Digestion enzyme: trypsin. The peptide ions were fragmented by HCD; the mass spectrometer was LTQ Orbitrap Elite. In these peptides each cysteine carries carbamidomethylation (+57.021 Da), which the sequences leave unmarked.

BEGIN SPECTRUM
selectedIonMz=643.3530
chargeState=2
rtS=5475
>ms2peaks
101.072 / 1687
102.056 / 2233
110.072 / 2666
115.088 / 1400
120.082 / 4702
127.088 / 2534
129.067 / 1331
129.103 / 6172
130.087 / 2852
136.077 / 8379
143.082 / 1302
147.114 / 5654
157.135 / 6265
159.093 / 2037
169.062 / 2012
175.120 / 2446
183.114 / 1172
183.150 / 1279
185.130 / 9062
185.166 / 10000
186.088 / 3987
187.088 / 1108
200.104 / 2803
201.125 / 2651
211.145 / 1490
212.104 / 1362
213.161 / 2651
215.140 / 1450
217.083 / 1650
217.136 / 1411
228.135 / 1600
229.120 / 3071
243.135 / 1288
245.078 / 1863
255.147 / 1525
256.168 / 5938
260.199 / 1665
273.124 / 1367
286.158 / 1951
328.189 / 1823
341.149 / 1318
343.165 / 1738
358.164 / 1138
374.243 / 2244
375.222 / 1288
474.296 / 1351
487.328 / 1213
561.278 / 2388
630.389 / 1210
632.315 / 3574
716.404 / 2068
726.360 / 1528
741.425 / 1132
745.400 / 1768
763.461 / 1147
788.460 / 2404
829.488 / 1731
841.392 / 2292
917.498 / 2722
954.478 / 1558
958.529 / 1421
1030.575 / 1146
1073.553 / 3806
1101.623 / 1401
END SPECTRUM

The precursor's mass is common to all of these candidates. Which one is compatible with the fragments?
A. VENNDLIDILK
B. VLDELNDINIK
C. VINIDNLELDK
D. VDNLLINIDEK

The answer is B, VLDELNDINIK. Matched b and y ions stand at 5 for A, 10 for B, 4 for C and 1 for D.

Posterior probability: 90%
Fragment assignments:
  102.056 E immonium
  129.103 y1-H2O
  130.087 y1-NH3
  147.114 y1
  185.166 a2
  213.161 b2
  260.199 y2
  328.189 b3
  343.165 internal-LND
  358.164 internal-LDE
  374.243 y3
  487.328 y4
  716.404 y6
  829.488 y7
  958.529 y8
  1073.553 y9
Likely interfering peptide: IAALESAGVVVEK (2+, m/z 643.38): b2 185.130, b3 256.168, y4 474.296, y6 630.389, y8 788.460, y9 917.498, y11 1101.623